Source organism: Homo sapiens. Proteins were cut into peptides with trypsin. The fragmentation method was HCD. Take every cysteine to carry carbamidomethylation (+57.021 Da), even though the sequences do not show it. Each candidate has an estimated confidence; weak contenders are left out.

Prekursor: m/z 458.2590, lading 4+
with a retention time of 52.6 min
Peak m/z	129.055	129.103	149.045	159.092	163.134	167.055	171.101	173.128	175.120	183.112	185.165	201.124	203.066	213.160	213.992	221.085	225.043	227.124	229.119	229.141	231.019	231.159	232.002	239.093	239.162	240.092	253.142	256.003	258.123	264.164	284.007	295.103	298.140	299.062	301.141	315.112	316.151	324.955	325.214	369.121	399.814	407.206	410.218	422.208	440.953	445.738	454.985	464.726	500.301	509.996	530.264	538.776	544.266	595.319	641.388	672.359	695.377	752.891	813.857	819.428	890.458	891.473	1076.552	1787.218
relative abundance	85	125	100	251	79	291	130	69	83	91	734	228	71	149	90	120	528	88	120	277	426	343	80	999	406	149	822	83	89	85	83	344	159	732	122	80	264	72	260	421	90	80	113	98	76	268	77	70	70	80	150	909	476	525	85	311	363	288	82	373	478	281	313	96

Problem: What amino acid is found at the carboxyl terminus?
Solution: Arginine, written R.

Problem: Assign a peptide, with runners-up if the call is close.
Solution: LVLDSIIWAFKHTMR
Reliability: 0.99
Next best: none in contention

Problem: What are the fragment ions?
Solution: 175.120 [y1+], 407.206 [y3+], 544.266 [y4+], 672.359 [y5+], 819.428 [y6+], 410.218 [y6++], 890.458 [y7+], 445.738 [y7++], 1076.552 [y8+], 538.776 [y8++], 595.319 [y9++], 695.377 [y11++], 752.891 [y12++], 213.160 [b2+], 641.388 [b6+], 530.264 [y8-NH3++], 185.165 [a2+], 298.140 [int LDS-H2O], 316.151 [int LDS], 159.092 [immonium W]

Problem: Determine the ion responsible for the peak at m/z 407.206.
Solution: m/z: 407.206 | Ion: y3+ | Description: the last 3 residues (TMR), charge 1+

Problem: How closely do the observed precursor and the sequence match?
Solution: Theoretical m/z = 458.2578, thus error = +2.6 ppm.